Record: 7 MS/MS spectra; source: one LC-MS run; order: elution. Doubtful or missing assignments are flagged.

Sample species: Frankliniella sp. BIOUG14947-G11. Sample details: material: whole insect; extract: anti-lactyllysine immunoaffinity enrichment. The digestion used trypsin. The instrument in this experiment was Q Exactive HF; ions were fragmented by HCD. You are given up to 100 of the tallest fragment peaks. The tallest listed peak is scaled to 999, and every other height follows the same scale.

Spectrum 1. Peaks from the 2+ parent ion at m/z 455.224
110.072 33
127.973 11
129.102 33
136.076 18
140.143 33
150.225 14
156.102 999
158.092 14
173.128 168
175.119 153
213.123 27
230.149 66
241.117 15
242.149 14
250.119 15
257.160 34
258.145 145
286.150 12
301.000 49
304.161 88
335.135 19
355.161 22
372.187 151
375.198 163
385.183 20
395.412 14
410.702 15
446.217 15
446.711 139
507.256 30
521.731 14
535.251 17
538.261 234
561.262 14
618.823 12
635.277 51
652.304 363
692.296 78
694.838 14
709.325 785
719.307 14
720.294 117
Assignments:
136.08	imm Y
158.09	y1-NH3+
173.13	a1+
175.12	y1+
230.15	a2+
241.12	b2-NH3+
258.15	b2+
286.15	y2-H2O+
304.16	y2+
335.14	GNY internal
372.19	b3+
375.20	y3+
446.22	precursor-H2O++
446.71	precursor-NH3++
507.26	a4+
535.25	b4+
538.26	y4+
635.28	y5-NH3+
652.30	y5+
692.30	y6-NH3+
709.33	y6+
Potential peptides:
- K(+72.02)GNYAER, 0.90
PTMs: lactylation on K1
Bonds covered: 6 of 6

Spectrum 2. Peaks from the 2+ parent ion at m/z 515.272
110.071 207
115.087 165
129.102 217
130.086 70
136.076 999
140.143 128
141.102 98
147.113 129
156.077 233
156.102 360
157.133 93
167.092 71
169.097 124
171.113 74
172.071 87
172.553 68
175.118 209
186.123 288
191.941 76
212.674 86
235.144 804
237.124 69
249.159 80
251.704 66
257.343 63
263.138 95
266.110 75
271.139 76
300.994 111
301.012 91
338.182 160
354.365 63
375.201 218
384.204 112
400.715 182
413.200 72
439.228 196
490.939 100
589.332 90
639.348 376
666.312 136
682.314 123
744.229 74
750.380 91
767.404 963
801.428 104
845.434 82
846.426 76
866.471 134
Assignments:
136.08	imm Y
175.12	y1+
235.14	a2+
263.14	b2+
338.18	y2+
375.20	y5-H2O++
384.20	y5++
439.23	y3+
639.35	y4+
750.38	y5-NH3+
767.40	y5+
866.47	y6+
Potential peptides:
- YVQK(+72.02)TYR, 0.90
PTMs: lactylation on K4
Bonds covered: 6 of 6

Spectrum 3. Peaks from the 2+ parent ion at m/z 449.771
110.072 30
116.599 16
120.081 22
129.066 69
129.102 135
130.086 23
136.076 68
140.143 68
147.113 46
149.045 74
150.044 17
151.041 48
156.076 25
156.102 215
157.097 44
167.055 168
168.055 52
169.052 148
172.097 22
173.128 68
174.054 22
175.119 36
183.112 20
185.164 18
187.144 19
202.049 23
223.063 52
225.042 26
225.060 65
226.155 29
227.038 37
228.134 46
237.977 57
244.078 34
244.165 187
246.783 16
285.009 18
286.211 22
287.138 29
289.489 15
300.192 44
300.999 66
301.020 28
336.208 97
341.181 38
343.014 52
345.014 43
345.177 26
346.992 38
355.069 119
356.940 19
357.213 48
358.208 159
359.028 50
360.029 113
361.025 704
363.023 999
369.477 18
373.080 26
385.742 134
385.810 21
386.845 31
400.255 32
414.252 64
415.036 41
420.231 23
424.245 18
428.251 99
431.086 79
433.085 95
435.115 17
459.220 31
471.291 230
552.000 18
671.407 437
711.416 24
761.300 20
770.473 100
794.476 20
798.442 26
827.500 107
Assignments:
129.07	b2+
129.10	y1-H2O+
130.09	y1-NH3+
147.11	y1+
226.16	y2-H2O+
228.13	b3+
244.17	y2+
336.21	y5++
341.18	y3-NH3+
357.21	GVK(+72.02) internal
358.21	y3+
385.74	y6++
400.26	a4+
414.25	y7++
428.25	b4+
471.29	y4+
671.41	y5+
770.47	y6+
827.50	y7+
Potential peptides:
- AGVK(+72.02)INPK, 0.90
PTMs: lactylation on K4
Bonds covered: 7 of 7

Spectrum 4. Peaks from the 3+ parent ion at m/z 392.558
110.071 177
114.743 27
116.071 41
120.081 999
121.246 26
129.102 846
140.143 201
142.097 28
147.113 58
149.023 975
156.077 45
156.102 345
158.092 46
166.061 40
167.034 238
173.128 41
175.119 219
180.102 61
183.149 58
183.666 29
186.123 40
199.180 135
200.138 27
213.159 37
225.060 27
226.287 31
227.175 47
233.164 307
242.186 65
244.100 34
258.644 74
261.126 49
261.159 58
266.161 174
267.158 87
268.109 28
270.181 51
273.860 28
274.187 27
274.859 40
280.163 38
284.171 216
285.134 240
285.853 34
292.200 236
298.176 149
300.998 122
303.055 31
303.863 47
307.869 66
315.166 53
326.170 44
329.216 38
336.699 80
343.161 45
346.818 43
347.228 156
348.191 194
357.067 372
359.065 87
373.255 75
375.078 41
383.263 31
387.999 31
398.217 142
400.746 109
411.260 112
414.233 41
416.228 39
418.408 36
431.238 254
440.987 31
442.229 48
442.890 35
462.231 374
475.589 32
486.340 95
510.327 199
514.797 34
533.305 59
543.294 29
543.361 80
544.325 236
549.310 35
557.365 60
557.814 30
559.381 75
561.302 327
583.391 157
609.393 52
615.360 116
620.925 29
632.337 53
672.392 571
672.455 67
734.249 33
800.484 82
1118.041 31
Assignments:
110.07	imm H
120.08	imm F
129.10	y1-H2O+
147.11	y1+
266.16	y2-H2O+
284.17	y2+
348.19	b2+
398.22	IFH internal
414.23	K(+72.02)NV internal
431.24	y3+
462.23	b3+
514.80	y8++
533.31	a4+
543.29	b4-H2O+
544.33	y4+
561.30	b4+
615.36	y5+
632.34	b5+
Potential peptides:
- FK(+72.02)NVAIFHK, 0.90
PTMs: lactylation on K2
Bonds covered: 8 of 8
Peptide ends: one end was not made by the enzyme

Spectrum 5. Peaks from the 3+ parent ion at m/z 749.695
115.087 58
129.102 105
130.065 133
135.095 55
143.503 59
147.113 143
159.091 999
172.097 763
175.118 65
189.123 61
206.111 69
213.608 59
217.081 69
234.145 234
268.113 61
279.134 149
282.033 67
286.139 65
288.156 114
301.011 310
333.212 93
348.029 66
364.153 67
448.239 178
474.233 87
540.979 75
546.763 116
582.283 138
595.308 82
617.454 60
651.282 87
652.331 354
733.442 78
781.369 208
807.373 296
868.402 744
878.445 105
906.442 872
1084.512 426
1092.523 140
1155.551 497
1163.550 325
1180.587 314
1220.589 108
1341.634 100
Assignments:
115.09	a2+
129.10	y1-H2O+
147.11	y1+
159.09	imm W
217.08	SE internal
234.15	y2+
333.21	y3+
448.24	y4+
546.76	b11++
582.28	b12++
595.31	y5+
652.33	y6+
781.37	y7+
807.37	b9+
868.40	y8+
878.45	a10+
906.44	b10+
1092.52	b11+
1163.55	b12+
Potential peptides:
- AAIAGHDGNVWAK(+86.04)SEGFDVSK selected as M+2, 0.90
PTMs: hydroxyisobutyrylation on K13
Bonds covered: 12 of 20
Source protein: Profilin (LOC113204741, A0A6J1SAS9)

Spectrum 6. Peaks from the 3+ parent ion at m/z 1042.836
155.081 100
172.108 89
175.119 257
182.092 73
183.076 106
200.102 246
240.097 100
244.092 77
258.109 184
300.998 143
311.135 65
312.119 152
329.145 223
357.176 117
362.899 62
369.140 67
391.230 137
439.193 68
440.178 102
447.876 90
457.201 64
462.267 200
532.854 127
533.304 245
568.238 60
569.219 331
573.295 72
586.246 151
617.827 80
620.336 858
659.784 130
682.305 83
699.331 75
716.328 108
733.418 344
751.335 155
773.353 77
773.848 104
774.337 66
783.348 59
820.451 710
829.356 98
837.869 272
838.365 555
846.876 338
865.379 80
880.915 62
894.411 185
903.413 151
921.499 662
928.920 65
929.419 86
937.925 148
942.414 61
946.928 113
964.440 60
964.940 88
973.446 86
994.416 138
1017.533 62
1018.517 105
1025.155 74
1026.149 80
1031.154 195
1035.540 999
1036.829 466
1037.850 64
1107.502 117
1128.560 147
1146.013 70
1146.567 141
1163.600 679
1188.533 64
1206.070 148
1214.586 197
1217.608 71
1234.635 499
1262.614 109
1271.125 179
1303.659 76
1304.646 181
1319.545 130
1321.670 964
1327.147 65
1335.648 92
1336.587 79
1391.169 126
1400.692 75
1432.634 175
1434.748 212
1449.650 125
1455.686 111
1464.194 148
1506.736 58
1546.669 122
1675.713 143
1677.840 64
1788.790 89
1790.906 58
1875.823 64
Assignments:
172.11	a2+
175.12	y1+
182.09	b2-H2O+
183.08	b2-NH3+
200.10	b2+
244.09	GDA internal
311.14	b3-H2O+
312.12	b3-NH3+
329.15	b3+
357.18	LNE internal
439.19	b4-H2O+
440.18	b4-NH3+
457.20	b4+
568.24	b5-H2O+
569.22	b5-NH3+
573.30	y10-NH3++
586.25	b5+
659.78	b12-H2O++
682.31	b6-NH3+
699.33	b6+
716.33	b13-H2O++
773.35	b14-H2O++
773.85	b14-NH3++
837.87	b15-H2O++
838.37	b15-NH3++
846.88	b15++
894.41	b16-H2O++
903.41	b16++
937.93	b17-H2O++
942.41	b9+
946.93	b17++
973.45	b18-H2O++
1036.83	precursor-NH3+++
1146.01	b21-NH3++
1303.66	y12-NH3+
1319.55	b12-NH3+
1336.59	b12+
1432.63	b13-NH3+
1449.65	b13+
1546.67	b14-NH3+
1675.71	b15-NH3+
1788.79	b16-NH3+
1875.82	b17-NH3+
Potential peptides:
- QAEQELGDAHEQLNELSAQN(+0.98)TSISAAK(+86.04)R selected as M+1, 0.30
- QAEQELGDAHEQLNELSAQ(+0.98)NTSISAAK(+86.04)R selected as M+1, 0.05

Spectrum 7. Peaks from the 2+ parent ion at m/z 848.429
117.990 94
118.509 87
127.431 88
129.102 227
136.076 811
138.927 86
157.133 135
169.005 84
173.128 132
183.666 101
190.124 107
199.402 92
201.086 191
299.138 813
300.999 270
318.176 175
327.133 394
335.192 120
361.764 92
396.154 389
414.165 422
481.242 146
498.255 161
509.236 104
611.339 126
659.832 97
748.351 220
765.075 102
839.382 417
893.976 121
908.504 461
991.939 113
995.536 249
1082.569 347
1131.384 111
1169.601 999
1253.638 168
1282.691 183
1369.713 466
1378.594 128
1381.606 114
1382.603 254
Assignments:
129.10	y1-H2O+
136.08	imm Y
299.14	a2+
327.13	b2+
335.19	y3+
396.15	b3-H2O+
414.17	b3+
498.26	y4+
509.24	b4-H2O+
611.34	y5+
908.50	y7+
995.54	y8+
1082.57	y9+
1169.60	y10+
1282.69	y11+
1369.71	y12+
Potential peptides:
- YYSISSSPK(+72.02)LYSTK, 0.90
PTMs: lactylation on K9
Bonds covered: 9 of 13
Source protein: NADPH--cytochrome P450 reductase (LOC113201764, A0A6J1RQR8)